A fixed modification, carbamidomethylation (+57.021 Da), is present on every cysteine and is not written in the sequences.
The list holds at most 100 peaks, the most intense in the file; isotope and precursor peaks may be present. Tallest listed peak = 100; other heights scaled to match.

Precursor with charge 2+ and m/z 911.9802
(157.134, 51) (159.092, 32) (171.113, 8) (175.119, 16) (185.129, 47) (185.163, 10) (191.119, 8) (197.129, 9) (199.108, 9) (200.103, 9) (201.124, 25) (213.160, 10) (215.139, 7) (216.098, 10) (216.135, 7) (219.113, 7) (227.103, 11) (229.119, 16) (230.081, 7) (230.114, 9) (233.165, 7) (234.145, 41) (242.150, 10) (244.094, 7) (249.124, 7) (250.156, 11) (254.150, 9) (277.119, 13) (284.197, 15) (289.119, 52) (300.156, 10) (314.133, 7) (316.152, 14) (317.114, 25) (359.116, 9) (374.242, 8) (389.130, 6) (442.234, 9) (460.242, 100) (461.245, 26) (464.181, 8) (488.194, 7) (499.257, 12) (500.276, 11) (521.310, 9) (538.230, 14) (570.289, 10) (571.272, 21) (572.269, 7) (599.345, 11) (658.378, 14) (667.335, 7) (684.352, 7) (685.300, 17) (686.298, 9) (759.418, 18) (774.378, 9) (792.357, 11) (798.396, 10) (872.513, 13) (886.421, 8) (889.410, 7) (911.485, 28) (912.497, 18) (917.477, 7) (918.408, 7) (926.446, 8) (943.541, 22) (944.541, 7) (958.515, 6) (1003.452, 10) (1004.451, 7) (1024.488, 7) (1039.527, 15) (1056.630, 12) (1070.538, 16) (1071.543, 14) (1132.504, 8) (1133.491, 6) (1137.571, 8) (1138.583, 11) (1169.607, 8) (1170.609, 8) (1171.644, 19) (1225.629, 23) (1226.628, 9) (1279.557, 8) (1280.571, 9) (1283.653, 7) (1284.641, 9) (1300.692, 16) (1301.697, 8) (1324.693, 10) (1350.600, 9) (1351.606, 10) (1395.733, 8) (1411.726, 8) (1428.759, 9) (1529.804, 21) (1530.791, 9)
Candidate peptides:
1. DLAQAVSVLQIFCGSSK (fairly confident, 90%)
PTMs: only the fixed ones; Calculated monoisotopic mass: 1821.9295 Da; Matched intensity: 16%; Protein match: Coatomer subunit gamma (copg1, Q9NKX3); Organism: Bombyx mori
Fragment matches: 234.145 is y2, 538.230 is y5, 685.300 is y6, 926.446 is y8, 1039.527 is y9, 1225.629 is y11, 1324.693 is y12, 1395.733 is y13, 229.119 is b2, 300.156 is b3, 499.257 is b5, 216.135 is y2-18, 201.124 is a2, 686.298 is y6 13C, 1226.628 is y11 13C

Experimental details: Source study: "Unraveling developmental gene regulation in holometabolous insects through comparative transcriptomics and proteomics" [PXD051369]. Sample: Bombyx mori. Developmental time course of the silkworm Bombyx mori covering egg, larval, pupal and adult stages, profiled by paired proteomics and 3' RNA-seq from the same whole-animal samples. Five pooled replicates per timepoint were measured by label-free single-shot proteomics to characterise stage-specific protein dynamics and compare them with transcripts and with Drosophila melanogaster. Sample details: material: whole animal; time: egg, freshly laid (white); stage: egg. Digestion was done with trypsin. The measurements used Orbitrap Exploris 480 as the mass spectrometer and HCD for fragmentation.